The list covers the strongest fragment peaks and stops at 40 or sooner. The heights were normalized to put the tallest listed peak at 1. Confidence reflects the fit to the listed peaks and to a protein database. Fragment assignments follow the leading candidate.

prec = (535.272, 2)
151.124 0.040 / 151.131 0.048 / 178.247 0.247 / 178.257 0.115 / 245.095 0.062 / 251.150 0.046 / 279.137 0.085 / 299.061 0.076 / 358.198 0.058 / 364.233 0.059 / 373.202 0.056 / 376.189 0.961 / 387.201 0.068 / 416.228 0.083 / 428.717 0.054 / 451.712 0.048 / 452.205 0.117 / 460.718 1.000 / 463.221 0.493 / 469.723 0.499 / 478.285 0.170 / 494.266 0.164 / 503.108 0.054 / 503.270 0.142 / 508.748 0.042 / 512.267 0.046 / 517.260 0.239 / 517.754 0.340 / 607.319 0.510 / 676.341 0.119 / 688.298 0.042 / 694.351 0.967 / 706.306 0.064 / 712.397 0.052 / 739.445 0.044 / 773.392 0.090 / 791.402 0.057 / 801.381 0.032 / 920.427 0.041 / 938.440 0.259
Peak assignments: 279.137 -> y2 +M[Oxidation]L, 376.189 -> y3 +P, 463.221 -> y4 +S, 706.306 -> y6 +NE, 251.150 -> b2 +HL, 364.233 -> b3 +L, 607.319 -> b5 +NE, 694.351 -> b6 +S, 791.402 -> b7 +P, 938.440 -> b8 +M[Oxidation], 469.723 -> b8^2, 688.298 -> y6-18, 801.381 -> y7-18, 676.341 -> b6-18, 773.392 -> b7-18, 387.201 -> b7-18^2, 920.427 -> b8-18, 460.718 -> b8-18^2, 503.270 -> precursor-64^2, 245.095 -> int. PM[Oxidation]
Potential peptides:
1. HLLNESPM[Oxidation]L, 0.99
Molecular formula: C46H76N12O15S
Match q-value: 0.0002
Observed mass: 1068.529 Da
Residues the ladder does not order: H1-L2, N4-E5

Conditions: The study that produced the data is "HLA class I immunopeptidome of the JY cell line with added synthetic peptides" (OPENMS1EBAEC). Sample source (organism): Homo sapiens. Conditions of this sample: strain: JY cell line. The spectra come from peptides that were not subjected to protease digestion. The fragments were produced by CID.